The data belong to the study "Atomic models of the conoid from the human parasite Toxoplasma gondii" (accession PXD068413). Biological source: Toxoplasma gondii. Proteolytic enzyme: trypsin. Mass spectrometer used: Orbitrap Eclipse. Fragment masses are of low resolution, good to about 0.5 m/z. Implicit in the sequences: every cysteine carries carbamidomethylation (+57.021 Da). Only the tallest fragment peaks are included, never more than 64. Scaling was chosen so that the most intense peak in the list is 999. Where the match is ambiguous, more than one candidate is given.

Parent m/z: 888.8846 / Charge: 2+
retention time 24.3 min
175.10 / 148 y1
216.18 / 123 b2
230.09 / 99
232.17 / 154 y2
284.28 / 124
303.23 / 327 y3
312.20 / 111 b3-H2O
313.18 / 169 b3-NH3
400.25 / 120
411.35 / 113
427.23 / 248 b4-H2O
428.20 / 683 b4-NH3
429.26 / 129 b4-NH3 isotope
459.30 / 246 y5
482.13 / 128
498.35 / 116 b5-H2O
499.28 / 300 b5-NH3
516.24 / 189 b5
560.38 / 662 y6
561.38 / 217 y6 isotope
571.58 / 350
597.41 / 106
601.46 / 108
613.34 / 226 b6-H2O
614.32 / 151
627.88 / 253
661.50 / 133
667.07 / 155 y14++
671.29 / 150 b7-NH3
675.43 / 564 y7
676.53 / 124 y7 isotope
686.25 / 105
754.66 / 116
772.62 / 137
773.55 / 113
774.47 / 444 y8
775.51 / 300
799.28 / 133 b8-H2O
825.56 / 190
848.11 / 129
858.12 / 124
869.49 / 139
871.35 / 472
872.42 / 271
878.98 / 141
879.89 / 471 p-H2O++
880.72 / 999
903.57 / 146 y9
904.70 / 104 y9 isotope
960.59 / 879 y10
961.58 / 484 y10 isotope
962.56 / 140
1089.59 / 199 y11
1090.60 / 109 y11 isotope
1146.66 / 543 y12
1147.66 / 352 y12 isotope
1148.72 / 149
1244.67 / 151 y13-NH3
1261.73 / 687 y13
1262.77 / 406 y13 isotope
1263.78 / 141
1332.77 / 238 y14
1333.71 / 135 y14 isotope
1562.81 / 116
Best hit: QSNDADGEGEVDTGVAGR
Match confidence: 99%
Elemental formula: C68H109N23O33 | Monoisotopic mass: 1775.7558 Da | Intensity explained: 66% | Cleavages seen: 14 of 17 | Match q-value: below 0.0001 | Species: Toxoplasma gondii | Measured neutral mass: 1775.755 Da | Order not shown by the fragments: Q1-S2, N3-D4, G14-V15